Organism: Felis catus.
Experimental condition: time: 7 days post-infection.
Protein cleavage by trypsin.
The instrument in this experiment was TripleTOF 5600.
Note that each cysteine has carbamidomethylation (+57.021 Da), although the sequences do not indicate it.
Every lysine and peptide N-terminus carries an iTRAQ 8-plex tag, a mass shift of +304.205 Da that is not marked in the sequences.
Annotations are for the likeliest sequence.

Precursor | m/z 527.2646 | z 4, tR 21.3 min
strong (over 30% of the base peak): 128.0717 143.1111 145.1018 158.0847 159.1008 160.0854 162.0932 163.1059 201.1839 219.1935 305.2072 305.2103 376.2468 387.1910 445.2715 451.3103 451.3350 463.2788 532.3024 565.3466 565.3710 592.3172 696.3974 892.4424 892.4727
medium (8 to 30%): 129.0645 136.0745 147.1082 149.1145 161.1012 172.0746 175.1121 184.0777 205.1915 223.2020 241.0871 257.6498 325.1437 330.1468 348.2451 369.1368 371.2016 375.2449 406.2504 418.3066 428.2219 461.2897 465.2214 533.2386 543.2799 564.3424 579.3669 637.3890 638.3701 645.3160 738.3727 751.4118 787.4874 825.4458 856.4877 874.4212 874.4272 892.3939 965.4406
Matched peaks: {"376.2468": "b1", "451.3103": "y1", "445.2715": "b2-H2O", "305.2103": "cleaved tag", "463.2788": "b2", "532.3024": "b3-H2O", "565.3710": "y2", "696.3974": "y3", "892.4424": "b9", "825.4458": "y4", "874.4272": "b9-H2O"}
Interpretation: ASSGGGGGGLM(ox)EEMNK (very likely, 90%)
Formula: C71[13C]14H144N24[15N]2O31S2
Precursor error: -2.4 ppm
Explained intensity: 26%
Bonds covered: 7 of 15
Source protein: Ena/VASP-like protein (EVL, A0ABI7ZIZ3)
Observed mass: 2105.029 Da